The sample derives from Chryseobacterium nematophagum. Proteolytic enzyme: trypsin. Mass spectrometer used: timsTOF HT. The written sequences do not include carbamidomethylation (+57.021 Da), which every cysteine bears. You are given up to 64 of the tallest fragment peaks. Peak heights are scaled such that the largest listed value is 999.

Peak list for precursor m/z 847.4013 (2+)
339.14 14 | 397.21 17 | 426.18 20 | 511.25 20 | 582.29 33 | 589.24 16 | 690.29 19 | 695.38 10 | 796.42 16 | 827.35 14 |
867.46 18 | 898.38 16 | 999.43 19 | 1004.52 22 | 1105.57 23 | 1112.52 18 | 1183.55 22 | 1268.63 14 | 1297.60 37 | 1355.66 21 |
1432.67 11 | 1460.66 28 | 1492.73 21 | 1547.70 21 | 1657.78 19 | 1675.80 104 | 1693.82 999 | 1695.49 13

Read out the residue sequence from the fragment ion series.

The neutral mass is 1692.788 Da for the 2+ precursor at m/z 847.4013.

y ladder as read from the C-terminus, with water plus a proton (19.018) as the base:
y(n) 397.21: +378.19 = a gap, left open
y(n) 511.25: +114.04 = N
y(n) 582.29: +71.04 = A
y(n) 695.38: +113.09 = L/I
y(n) 796.42: +101.04 = T
y(n) 867.46: +71.04 = A
y(n) 1004.52: +137.06 = H
y(n) 1105.57: +101.05 = T
y(n) 1268.63: +163.06 = Y
y(n) 1355.66: +87.03 = S
y(n) 1492.73: +137.07 = H
End of the y ladder to MH+: 201.07 = a gap that could be N + S

Here is the b series, read from the N-terminus and starting from a proton (1.007):
b(n) 339.14: +338.13 = a gap, left open
b(n) 426.18: +87.04 = S
b(n) 589.24: +163.06 = Y
b(n) 690.29: +101.05 = T
b(n) 827.35: +137.06 = H
b(n) 898.38: +71.03 = A
b(n) 999.43: +101.05 = T
b(n) 1112.52: +113.09 = L/I
b(n) 1183.55: +71.03 = A
b(n) 1297.60: +114.05 = N
b(n) 1460.66: +163.06 = Y
b(n) 1547.70: +87.04 = S
Gap between the last b ion and the whole peptide (MH+, less water): 128.08 = K

Putting the steps together: <gap 201.07>HSYTHATLANYSK. This is not a full sequence. Mass does not tell L from I, so L stands for either.

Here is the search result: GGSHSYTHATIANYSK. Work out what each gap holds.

GGS accounts for the 201.07 gap (calc. 201.075).
Whole peptide: calculated 1692.786 Da, measured 1692.788.

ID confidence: very high, 99%
Peak annotations: {"339.14": "b4+", "397.21": "y3+", "426.18": "b5+", "511.25": "y4+", "582.29": "y5+", "589.24": "b6+", "690.29": "b7+", "695.38": "y6+", "796.42": "y7+", "827.35": "b8+", "867.46": "y8+", "898.38": "b9+", "999.43": "b10+", "1004.52": "y9+", "1105.57": "y10+", "1112.52": "b11+", "1183.55": "b12+", "1268.63": "y11+", "1297.60": "b13+", "1355.66": "y12+", "1432.67": "a14+", "1460.66": "b14+", "1492.73": "y13+", "1547.70": "b15+"}